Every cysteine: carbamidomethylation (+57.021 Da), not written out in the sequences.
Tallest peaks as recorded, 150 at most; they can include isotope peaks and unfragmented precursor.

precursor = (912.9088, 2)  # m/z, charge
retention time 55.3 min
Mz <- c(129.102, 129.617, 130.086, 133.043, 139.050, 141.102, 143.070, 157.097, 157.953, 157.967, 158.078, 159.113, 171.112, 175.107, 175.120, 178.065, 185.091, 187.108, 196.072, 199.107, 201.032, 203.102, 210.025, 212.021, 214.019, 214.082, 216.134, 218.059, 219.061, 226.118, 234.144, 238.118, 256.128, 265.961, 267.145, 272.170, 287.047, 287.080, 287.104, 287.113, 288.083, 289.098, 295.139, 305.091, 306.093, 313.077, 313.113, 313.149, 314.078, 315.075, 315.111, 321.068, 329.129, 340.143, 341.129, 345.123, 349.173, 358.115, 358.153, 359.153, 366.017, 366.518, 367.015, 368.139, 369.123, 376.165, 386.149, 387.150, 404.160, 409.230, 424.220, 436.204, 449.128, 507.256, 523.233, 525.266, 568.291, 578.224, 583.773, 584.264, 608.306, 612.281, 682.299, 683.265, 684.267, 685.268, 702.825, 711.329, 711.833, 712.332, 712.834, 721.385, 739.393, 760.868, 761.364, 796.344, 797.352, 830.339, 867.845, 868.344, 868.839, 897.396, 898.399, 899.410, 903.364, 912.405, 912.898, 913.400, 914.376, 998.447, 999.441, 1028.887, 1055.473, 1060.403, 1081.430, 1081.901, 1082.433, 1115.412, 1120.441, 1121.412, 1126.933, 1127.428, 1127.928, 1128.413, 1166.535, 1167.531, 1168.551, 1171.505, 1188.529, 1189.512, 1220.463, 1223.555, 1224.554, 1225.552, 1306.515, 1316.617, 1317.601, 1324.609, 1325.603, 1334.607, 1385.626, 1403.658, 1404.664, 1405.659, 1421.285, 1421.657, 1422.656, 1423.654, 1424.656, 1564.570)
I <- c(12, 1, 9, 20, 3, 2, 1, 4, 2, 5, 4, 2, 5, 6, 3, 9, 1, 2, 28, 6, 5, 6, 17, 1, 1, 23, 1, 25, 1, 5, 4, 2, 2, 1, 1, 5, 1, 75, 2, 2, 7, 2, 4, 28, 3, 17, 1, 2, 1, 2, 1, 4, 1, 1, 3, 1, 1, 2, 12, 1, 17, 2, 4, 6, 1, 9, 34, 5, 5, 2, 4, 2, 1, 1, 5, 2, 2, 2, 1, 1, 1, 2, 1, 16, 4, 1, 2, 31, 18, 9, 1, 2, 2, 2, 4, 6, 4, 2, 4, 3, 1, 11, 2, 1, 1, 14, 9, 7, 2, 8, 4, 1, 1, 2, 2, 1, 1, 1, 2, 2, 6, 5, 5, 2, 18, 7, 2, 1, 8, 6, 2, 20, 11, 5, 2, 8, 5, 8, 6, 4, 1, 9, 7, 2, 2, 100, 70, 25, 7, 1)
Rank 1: GCSVPTGPATTICSSDKS
How sure: 99%
PTMs: only the fixed ones; Chemical formula: C72H121N21O30S2; Organism: Homo sapiens; Cleavage: one end was not made by the enzyme
Peaks accounted for:
1421.657	y14
287.080	b3-H2O
1422.656	y14 M+1
386.149	b4-H2O
711.329	y14 2+
305.091	b3
1423.654	y14 M+2
218.059	b2
133.043	immonium C(cam)
1223.555	y12
711.833	y14 2+ M+1
1166.535	y11
683.265	y6
1224.554	y12 M+1
897.396	y8
712.332	y14 2+ M+2
1403.658	y14-H2O
376.165	a4
998.447	y9
1324.609	y13
288.083	b3-H2O M+1
1424.656	y14 M+3
1404.664	y14-H2O M+1
1167.531	y11 M+1
199.107	internal-PT
175.107	internal-TT-CO
1325.603	y13 M+1
796.344	y7
203.102	internal-TT
226.118	internal-GPA
523.233	y5
171.112	internal-PT-CO
387.150	b4-H2O M+1
1225.552	y12 M+2
404.160	b4
684.267	y6 M+1
234.144	y2
797.352	y7 M+1
424.220	internal-PTGPA
306.093	b3 M+1
1405.659	y14-H2O M+2
612.281	y12 2+
238.118	internal-PTG-H2O
159.113	internal-SV-CO
256.128	internal-PTG
898.399	y8 M+1
702.825	y14-NH3 2+
436.204	y4
187.108	internal-SV
760.868	y15 2+
525.266	internal-PTGPAT
712.834	y14 2+ M+3
685.268	y6 M+2
349.173	y3
899.410	y8 M+2
185.091	internal-TT-H2O
216.134	y2-H2O
219.061	b2 M+1
583.773	y11 2+

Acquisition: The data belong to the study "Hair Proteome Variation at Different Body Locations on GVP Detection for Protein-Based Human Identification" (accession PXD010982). The analysed material came from Homo sapiens. Single hairs solubilised by ultrasonication in DTT/ammonium bicarbonate/sodium dodecanoate, alkylated, detergent removed by ethyl acetate extraction, spin-filter concentrated, trypsin digested; nano-LC C18 107-min gradient, Q Exactive Plus, positive mode, data-dependent top-10 HCD. Sample details: material: hair. Digestion was done with trypsin. Which fragmentation method? HCD.